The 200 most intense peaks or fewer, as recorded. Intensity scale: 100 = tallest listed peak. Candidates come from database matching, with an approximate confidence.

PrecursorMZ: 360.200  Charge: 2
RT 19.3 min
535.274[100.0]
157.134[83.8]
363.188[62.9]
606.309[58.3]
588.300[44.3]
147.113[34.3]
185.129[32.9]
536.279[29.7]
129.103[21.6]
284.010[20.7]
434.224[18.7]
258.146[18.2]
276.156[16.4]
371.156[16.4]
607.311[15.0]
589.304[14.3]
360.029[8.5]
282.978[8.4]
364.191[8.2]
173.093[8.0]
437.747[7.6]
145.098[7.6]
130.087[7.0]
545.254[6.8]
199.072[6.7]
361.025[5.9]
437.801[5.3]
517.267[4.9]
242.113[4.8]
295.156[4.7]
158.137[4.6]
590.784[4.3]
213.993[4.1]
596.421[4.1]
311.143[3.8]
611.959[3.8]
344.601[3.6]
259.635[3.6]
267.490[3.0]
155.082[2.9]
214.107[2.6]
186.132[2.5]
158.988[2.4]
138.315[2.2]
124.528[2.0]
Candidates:
* LATASEK: 0.80
* IATASEK: 0.20
Leucine and isoleucine cannot be told apart here.
Ions assigned, taking the likeliest candidate: [(535.274, "y5"), (157.134, "a2"), (363.188, "y3"), (606.309, "y6"), (588.300, "y6-H2O"), (147.113, "y1"), (185.129, "b2"), (536.279, "y5 13C"), (129.103, "y1-H2O"), (434.224, "y4"), (258.146, "y2-H2O"), (276.156, "y2"), (607.311, "y6 13C"), (589.304, "y6-H2O 13C"), (364.191, "y3 13C"), (173.093, "internal AT"), (145.098, "internal AT-CO"), (130.087, "y1-NH3"), (517.267, "y5-H2O"), (158.137, "a2 13C"), (155.082, "internal AT-H2O"), (186.132, "b2 13C")]

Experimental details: Species sampled: Homo sapiens. Proteins were cut into peptides with trypsin. Peptides were fragmented with HCD.